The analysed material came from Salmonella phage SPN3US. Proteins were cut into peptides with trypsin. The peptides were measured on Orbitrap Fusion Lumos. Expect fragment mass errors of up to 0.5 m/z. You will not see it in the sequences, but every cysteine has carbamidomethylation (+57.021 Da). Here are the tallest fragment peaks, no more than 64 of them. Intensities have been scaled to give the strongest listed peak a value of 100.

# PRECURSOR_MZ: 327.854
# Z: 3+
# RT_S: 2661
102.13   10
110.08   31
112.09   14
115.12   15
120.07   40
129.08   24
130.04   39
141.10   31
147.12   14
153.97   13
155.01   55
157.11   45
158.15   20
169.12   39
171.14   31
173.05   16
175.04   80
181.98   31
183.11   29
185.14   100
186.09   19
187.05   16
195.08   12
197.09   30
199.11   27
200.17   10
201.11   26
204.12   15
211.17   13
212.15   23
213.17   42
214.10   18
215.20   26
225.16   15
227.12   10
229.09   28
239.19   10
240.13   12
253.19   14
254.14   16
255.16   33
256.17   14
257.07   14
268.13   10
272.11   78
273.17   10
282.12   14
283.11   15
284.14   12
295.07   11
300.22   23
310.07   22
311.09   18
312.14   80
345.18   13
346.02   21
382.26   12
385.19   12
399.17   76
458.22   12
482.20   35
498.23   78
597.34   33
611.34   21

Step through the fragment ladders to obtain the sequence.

Neutral precursor mass: 980.540 Da, from m/z 327.854 at charge 3+.

y ladder, starting at 19.018 for water plus a proton, read from the C-terminus:
y1 175.04: +156.02 = R
y2 312.14: +137.10 = H
y3 399.17: +87.03 = S
y4 498.23: +99.06 = V
y5 597.34: +99.11 = V
Beyond the last y ion, up to the whole peptide (MH+): 384.21 = residues left unassigned

Reading the b ions from the N-terminus, with a proton (1.007) as the start:
b2 201.11: +200.10 = tentatively A + E, or L/I + S, or T + V, order unknown
b3 272.11: +71.00 = A
b4 385.19: +113.08 = L/I

The steps fix (200.10 Da)ALVVSHR, where a mass stands for residues that they leave open. L stands for leucine or isoleucine, which have the same mass.

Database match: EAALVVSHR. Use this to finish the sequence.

200.10: EA, 200.080 by calculation
The peptide's calculated mass is 980.540 Da.

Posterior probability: 99%
Marked peaks: y1 = 175.04; y2 = 312.14; b3 = 272.11; y4 = 498.23; y3 = 399.17; y1-H2O = 157.11; y5 = 597.34; immonium H = 110.08; b2 = 201.11; a2 = 173.05; b4 = 385.19; y2-NH3 = 295.07